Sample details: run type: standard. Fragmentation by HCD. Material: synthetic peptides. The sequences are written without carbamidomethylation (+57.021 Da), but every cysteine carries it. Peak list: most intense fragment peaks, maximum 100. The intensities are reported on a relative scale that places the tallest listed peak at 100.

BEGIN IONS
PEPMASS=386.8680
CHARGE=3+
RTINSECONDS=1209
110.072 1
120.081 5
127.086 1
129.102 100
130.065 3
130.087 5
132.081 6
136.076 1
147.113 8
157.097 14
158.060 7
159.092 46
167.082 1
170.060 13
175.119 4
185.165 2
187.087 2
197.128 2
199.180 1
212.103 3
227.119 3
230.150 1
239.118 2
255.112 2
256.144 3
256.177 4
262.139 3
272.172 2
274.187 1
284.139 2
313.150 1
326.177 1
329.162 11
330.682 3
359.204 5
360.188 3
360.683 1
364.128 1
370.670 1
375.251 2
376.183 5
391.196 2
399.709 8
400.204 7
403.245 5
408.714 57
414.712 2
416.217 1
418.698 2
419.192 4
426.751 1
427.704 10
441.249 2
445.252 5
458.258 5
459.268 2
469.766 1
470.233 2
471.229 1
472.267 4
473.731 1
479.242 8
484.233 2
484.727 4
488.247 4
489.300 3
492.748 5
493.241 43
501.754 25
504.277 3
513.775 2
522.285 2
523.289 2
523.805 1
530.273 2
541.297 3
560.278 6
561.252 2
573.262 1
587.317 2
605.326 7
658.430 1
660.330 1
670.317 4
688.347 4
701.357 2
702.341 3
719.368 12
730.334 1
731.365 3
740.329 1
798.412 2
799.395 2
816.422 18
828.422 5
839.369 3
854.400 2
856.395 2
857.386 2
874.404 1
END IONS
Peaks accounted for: 129.10 a2, 130.09 y1-17, 147.11 y1, 157.10 b2, 159.09 Imm-W, 212.10 internal PN, 230.15 internal TK, 256.14 internal WP-28, 262.14 y2, 284.14 internal WP, 313.15 internal PNT, 360.19 y6^2, 376.18 y3, 399.71 y7-18^2, 400.20 y7-17^2, 408.71 y7^2, 441.25 internal PNTK, 492.75 y8-18^2, 493.24 y8-17^2, 501.75 y8^2, 504.28 y4, 587.32 y5-18, 605.33 y5, 670.32 internal PNTKND, 701.36 y6-18, 702.34 y6-17, 719.37 y6, 798.41 y7-18, 799.40 y7-17, 816.42 y7
Proposed sequence: GVWPNTKNDK (high, 99%)
Modified residues: none
Molecular formula: C51H79N15O16
Calculated monoisotopic mass: 1157.5829 Da
Matched intensity: 65%
Backbone bonds with an ion: 8 of 9
Observed mass: 1157.582 Da
Order not shown by the fragments: G1-V2